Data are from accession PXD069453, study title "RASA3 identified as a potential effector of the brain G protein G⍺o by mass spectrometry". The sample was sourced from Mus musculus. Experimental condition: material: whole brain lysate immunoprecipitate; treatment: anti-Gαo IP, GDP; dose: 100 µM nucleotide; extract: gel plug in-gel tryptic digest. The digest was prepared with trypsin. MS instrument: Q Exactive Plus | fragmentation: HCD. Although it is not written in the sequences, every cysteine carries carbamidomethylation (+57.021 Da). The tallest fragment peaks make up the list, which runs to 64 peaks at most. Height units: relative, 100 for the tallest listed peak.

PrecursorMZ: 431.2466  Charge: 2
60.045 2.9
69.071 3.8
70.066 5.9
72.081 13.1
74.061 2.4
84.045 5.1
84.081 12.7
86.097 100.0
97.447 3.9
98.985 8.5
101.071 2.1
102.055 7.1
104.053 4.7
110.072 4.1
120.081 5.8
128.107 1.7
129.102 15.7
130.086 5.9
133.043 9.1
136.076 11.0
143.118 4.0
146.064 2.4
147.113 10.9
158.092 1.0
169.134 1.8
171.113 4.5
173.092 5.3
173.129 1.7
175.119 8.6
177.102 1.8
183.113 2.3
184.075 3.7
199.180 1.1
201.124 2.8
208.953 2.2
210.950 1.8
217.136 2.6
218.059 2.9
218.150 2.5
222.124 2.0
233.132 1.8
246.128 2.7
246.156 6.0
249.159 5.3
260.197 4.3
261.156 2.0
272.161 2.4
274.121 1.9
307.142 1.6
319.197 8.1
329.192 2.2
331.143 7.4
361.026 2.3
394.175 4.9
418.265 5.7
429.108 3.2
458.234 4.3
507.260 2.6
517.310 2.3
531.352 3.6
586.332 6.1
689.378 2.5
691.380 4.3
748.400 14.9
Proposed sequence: IGCIVTAK
Estimated confidence: 99%
Mods: only the fixed ones
Elemental formula: C37H68N10O11S
Monoisotopic mass: 860.4790 Da
Error: -0.4 ppm
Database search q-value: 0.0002
Protein match: Aminoacyl tRNA synthase complex-interacting multifunctional protein 1 (Aimp1, P31230)
Location: 157-164
Observed mass: 860.479 Da
Residues the ladder does not order: none
Peak assignments: 147.113 is y1, 218.150 is y2, 319.197 is y3, 418.265 is y4, 531.352 is y5, 691.380 is y6, 748.400 is y7, 171.113 is b2, 331.143 is b3, 129.102 is y1-H2O, 130.086 is y1-NH3, 201.124 is y2-NH3, 143.118 is a2, 173.092 is internal TA, 218.059 is internal GC, 246.128 is internal CI-CO, 272.161 is internal VTA, 274.121 is internal CI, 72.081 is imm. V, 74.061 is imm. T, 84.081 is imm. K-NH3, 86.097 is imm. L/I, 133.043 is imm. C(cam)